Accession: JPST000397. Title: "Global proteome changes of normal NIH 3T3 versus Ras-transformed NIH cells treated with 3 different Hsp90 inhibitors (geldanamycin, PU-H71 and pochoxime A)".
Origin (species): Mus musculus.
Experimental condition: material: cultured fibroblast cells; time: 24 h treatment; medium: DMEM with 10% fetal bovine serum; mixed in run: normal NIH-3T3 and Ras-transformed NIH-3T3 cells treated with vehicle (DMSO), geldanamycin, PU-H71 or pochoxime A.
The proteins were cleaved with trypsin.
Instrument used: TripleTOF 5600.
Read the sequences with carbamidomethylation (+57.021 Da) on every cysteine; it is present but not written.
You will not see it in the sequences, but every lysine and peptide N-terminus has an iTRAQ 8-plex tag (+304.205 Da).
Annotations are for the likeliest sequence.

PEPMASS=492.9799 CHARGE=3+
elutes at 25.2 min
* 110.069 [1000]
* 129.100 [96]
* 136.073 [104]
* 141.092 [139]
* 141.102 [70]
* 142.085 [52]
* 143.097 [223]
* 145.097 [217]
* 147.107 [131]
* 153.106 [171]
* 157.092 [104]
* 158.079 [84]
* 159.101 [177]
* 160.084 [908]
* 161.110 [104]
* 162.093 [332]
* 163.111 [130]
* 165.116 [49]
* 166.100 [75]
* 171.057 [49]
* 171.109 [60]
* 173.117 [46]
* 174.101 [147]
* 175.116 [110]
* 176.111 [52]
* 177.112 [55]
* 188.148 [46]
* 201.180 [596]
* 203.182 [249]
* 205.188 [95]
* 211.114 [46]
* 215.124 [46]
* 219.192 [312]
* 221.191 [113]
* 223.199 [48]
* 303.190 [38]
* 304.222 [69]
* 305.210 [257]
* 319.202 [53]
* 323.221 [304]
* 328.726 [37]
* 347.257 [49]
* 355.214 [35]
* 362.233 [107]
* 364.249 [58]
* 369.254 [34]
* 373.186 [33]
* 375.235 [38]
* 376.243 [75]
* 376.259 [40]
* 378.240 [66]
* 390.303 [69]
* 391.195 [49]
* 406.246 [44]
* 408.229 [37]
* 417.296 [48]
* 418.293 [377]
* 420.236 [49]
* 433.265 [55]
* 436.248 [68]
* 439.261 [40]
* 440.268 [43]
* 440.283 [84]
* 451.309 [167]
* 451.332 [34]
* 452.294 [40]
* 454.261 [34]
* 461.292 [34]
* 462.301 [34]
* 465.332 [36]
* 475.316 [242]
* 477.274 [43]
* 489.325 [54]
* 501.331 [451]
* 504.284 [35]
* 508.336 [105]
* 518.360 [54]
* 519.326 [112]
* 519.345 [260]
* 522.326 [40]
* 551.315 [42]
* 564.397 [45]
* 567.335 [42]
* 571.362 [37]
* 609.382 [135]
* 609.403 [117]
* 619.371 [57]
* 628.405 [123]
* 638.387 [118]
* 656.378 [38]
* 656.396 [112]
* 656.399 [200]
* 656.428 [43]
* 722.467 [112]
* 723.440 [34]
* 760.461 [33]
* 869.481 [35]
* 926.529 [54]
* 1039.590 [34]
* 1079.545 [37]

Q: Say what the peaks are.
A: immonium H 110.07 | tag ion 305.21 | b(4)++ 378.24 | a(1) 390.30 | b(1) 418.29 | b(2)-H2O 501.33 | y(2) 508.34 | b(2) 519.35 | y(3) 609.38 | a(3) 628.41 | b(3)-H2O 638.39 | b(3) 656.40 | y(4) 722.47

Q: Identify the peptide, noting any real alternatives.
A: LTHVLTGK
Confidence: 98%
Other candidates: none close

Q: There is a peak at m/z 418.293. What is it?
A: The peak at m/z 418.293 is b(1): the first residue (L), charge 1+.

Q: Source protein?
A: Stromal cell-derived factor 2-like protein 1 (Sdf2l1, Q9ESP1), residues 106 to 113.

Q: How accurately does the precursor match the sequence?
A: Using the theoretical m/z of 492.9835, one obtains an error of -7.2 ppm.